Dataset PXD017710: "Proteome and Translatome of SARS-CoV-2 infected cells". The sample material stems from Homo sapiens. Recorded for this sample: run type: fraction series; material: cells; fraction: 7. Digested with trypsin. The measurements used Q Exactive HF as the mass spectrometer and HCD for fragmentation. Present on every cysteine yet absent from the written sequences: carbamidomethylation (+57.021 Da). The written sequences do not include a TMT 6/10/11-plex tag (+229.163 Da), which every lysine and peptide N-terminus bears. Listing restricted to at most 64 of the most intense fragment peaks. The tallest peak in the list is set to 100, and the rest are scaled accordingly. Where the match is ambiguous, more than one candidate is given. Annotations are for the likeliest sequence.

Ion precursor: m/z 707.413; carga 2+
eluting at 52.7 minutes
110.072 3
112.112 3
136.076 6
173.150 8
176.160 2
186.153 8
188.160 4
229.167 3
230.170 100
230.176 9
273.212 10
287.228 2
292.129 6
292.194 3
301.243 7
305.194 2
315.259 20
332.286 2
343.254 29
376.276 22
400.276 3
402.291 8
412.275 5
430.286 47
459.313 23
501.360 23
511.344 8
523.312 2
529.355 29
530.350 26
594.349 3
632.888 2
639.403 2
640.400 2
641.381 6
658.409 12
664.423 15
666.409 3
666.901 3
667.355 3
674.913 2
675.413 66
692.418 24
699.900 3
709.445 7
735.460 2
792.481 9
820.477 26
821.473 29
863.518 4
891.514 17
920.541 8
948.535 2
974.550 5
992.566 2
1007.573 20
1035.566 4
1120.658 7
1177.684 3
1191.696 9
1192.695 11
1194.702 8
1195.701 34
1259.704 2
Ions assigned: y1 +K = 376.276 | y2 +M[Oxidation] = 523.312 | y3 +A = 594.349 | b1 +L = 343.254 | b2 +S = 430.286 | b3 +V = 529.355 | b4 +Y = 692.418 | b5 +Q = 820.477 | b6 +A = 891.514 | y2-CH4SO = 459.313 | y3-CH4SO = 530.350 | y4-CH4SO = 658.409 | y5-CH4SO = 821.473 | y6-CH4SO = 920.541 | y7-CH4SO = 1007.573 | b2-H2O = 412.275 | b3-H2O = 511.344 | b7-CH4SO = 974.550 | a1 = 315.259 | a2 = 402.291 | a3 = 501.360 | a4 = 664.423 | a5 = 792.481 | a6 = 863.518 | precursor-CH4SO(2+) = 675.413 | immonium Y = 136.076 | tag ion = 230.170
Peptide candidates:
- LSVYQAM[Oxidation]K - confident
Modified residues: oxidation on M7 | Monoisotopic mass: 1412.8103 Da | Cleavages seen: 7 of 7 | From protein: Plectin (PLEC, Q15149) | Location: 4084-4091 | Protein's organism: Homo sapiens | Neutral mass: 1412.811 Da | Residues whose order the peaks leave open: none